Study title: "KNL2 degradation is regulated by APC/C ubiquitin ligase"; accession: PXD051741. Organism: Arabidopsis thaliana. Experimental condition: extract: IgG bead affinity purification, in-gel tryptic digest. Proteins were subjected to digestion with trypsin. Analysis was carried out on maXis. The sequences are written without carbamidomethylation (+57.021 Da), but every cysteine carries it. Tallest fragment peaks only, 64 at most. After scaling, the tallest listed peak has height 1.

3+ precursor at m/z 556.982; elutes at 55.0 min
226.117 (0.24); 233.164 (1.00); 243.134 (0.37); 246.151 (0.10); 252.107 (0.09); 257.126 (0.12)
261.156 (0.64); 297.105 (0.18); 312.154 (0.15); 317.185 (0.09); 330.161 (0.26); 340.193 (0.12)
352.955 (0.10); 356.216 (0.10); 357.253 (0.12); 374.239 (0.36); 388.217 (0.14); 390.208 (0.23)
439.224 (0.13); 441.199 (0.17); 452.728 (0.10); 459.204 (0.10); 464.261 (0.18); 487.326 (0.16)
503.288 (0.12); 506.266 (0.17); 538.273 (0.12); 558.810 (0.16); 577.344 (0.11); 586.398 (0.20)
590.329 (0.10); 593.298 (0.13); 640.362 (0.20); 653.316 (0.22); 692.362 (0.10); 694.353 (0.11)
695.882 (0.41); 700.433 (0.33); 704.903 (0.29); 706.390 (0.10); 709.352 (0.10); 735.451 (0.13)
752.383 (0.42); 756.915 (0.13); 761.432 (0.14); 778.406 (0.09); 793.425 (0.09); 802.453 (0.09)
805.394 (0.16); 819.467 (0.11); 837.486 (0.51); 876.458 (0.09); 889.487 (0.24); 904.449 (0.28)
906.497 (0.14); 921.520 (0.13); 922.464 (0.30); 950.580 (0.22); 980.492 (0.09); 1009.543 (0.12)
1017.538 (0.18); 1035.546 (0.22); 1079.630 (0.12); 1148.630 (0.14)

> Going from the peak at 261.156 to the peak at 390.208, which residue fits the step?
The gap comes to 129.052. The residue that fits is glutamate (E), residue mass 129.043.

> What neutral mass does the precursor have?
1667.924 Da, found by subtracting 1.00728 from the m/z and multiplying the difference by 3.

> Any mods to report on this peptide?
Nope.

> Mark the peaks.
233.164	a(2)
261.156	b(2)
356.216	internal-LEL
374.239	y(3)
390.208	b(3)
464.261	internal-LHNV
487.326	y(4)
586.398	y(5)
590.329	b(5)
640.362	y(11) 2+
695.882	b(12)-H2O 2+
700.433	y(6)
704.903	b(12) 2+
761.432	y(13) 2+
837.486	y(7)
950.580	y(8)
1079.630	y(9)

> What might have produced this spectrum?
1) FLESLELHNVLLNK 99%

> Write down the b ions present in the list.
b2, b3, b5 and b12.

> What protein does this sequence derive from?
(thale cress) hypothetical protein (AT9943_LOCUS22595, A0A7G2FNP1), residues 203 to 216 (shared; other genes: 3).

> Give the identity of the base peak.
At m/z 233.164 the ion is a(2), which denotes the first 2 residues (FL), charge 1+, minus CO.